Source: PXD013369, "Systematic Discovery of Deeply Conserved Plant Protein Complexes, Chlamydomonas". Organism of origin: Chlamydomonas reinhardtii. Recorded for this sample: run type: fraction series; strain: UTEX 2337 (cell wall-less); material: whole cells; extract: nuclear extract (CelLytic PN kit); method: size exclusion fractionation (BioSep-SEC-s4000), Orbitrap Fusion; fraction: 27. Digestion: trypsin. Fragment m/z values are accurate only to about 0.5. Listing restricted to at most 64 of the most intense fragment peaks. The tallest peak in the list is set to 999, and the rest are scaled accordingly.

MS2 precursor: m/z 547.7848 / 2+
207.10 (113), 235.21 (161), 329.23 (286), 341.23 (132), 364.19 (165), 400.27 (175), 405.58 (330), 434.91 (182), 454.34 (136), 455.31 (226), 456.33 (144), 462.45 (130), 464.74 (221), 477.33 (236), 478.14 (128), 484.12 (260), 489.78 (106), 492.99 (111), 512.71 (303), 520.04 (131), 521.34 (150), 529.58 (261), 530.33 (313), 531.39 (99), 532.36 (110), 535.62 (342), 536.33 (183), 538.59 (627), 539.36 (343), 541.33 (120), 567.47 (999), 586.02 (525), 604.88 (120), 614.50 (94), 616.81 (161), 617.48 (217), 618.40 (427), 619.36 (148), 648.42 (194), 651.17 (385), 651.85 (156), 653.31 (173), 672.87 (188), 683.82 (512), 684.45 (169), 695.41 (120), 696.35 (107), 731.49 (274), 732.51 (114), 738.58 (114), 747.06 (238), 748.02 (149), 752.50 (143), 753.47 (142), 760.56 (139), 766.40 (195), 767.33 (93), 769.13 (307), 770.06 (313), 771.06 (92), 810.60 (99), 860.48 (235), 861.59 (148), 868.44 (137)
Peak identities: 329.23 = y3 +GPR; 400.27 = y4 +A; 618.40 = y6 +AF; 731.49 = y7 +I; 860.48 = y8 +E; 235.21 = b2 +YA; 364.19 = b3 +E; 477.33 = b4 +I; 695.41 = b6 +AF; 766.40 = b7 +A; 207.10 = a2; 530.33 = b5-H2O or y5-NH3; 538.59 = precursor-H2O^2; 619.36 = y6 M+1; 732.51 = y7 M+1; 767.33 = b7 M+1; 861.59 = y8 M+1
Peptide call: YAEIAFAGPR, 0.99
Modified residues: none | Calculated mass: 1093.5556 Da | Bonds covered: 5 of 9 | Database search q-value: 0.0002 | Species: Chlamydomonas reinhardtii | Measured neutral mass: 1093.555 Da